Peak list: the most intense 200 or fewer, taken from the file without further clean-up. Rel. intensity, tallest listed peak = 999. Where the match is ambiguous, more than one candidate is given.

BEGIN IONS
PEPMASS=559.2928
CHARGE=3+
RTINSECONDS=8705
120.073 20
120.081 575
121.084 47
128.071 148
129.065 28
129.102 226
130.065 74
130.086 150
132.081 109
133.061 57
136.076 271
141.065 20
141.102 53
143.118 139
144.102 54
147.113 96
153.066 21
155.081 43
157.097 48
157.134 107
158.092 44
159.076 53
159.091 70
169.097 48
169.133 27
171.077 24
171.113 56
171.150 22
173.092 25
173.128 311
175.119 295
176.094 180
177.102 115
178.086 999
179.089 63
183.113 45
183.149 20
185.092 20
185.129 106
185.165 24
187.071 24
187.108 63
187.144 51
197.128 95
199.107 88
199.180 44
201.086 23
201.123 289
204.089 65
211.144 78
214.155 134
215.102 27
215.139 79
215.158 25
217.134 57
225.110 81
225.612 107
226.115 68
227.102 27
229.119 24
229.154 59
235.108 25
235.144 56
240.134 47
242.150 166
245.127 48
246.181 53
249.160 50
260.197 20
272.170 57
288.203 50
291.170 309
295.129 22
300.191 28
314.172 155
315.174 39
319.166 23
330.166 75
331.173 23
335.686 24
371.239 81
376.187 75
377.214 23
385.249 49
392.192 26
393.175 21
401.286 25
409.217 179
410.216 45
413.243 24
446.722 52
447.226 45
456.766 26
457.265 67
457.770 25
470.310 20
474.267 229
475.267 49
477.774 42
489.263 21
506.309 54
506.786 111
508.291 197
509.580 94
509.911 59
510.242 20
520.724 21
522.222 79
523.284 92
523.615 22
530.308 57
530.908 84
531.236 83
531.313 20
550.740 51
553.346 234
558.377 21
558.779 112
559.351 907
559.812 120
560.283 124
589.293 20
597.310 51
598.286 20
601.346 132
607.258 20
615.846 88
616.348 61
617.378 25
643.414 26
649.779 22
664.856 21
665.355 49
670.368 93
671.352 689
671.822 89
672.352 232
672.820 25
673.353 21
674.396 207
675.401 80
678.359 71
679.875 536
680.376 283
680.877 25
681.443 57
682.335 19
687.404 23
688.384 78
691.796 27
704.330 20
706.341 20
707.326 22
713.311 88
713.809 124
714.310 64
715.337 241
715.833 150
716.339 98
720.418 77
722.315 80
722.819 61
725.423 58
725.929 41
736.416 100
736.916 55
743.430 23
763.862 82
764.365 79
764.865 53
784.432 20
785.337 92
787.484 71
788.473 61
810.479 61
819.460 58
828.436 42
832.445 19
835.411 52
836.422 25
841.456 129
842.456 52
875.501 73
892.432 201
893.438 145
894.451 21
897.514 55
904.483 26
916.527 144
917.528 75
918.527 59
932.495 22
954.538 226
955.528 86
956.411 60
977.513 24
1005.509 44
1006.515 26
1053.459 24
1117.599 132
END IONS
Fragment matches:
y1 175.12
y3 409.22
y4 508.29
y5 671.35
y6 784.43
y7 841.46
b4 530.31
b5 601.35
b6 688.38
b7 835.41
b8 892.43
b8++ 446.72
b9 1005.51
y1-NH3 158.09
y2-NH3 245.13
y3-NH3 392.19
b6-H2O 670.37
b6-H2O++ 335.69
b8-CH4SO 828.44
a9 977.51
int IYVF 523.28
F immonium 120.08
Y immonium 136.08
F immonium 13C 121.08
y3 13C 410.22
b8++ 13C 447.23
b4 13C 531.31
y5 13C 672.35
y5 13C2 673.35
b7 13C 836.42
y7 13C 842.46
b8 13C 893.44
b8 13C2 894.45
b9 13C 1006.52
Candidate sequences:
#1 RPYLASM[+15.9949]GIYVFSR (very strong)
Modified residues: oxidation on M7 | Chemical formula: C77H118N20O20S | Calculated monoisotopic mass: 1674.8552 Da | Error: +0.8 ppm | Share of listed intensity explained: 22% | Bond coverage: 9 of 13 | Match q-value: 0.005 | Measured neutral mass: 1674.857 Da | Specificity: one end was not made by the enzyme | Residues the ladder does not order: R1-L4, F12-S13

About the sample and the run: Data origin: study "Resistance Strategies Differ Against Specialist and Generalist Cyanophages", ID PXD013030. The sample: organism: Synechococcus; treatment: cyanophage infection. The protein sample was treated with trypsin for digestion. Fragmentation by HCD; spectra measured on Q Exactive.